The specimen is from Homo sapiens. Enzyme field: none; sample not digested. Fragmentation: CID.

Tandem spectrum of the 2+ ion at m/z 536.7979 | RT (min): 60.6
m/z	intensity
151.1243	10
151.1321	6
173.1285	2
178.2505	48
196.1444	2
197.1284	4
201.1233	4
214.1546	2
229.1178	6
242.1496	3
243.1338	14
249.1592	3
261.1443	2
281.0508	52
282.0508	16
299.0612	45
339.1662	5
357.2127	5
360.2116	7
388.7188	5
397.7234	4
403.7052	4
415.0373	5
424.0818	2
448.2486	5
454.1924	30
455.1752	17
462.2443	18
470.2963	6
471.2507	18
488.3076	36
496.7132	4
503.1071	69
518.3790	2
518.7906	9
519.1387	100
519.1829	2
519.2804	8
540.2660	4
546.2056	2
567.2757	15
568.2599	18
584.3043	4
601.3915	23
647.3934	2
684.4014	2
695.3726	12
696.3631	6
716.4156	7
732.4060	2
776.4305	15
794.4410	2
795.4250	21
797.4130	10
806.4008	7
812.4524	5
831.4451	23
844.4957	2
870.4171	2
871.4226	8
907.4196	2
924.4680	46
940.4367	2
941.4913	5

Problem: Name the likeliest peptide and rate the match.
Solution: QLDDLKVEL (99%)

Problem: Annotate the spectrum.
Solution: {"261.1443": "y_2", "360.2116": "y_3", "488.3076": "y_4", "601.3915": "y_5", "716.4156": "y_6", "831.4451": "y_7", "242.1496": "b_2", "812.4524": "b_7", "941.4913": "b_8", "471.2507": "b_8 2+", "243.1338": "y_2-H2O", "470.2963": "y_4-H2O", "339.1662": "b_3-H2O", "454.1924": "b_4-H2O", "455.1752": "b_4-NH3", "567.2757": "b_5-H2O", "568.2599": "b_5-NH3", "695.3726": "b_6-H2O", "794.4410": "b_7-H2O", "795.4250": "b_7-NH3", "397.7234": "b_7-H2O 2+", "924.4680": "b_8-NH3", "462.2443": "b_8-H2O 2+", "214.1546": "a_2", "201.1233": "internal-LD-CO", "229.1178": "internal-LD", "357.2127": "internal-DLK"}

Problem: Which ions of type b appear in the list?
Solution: b2, b7 and b8.

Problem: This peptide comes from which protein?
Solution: Large ribosomal subunit protein uL29 (RPL35, P42766), residues 20 to 28.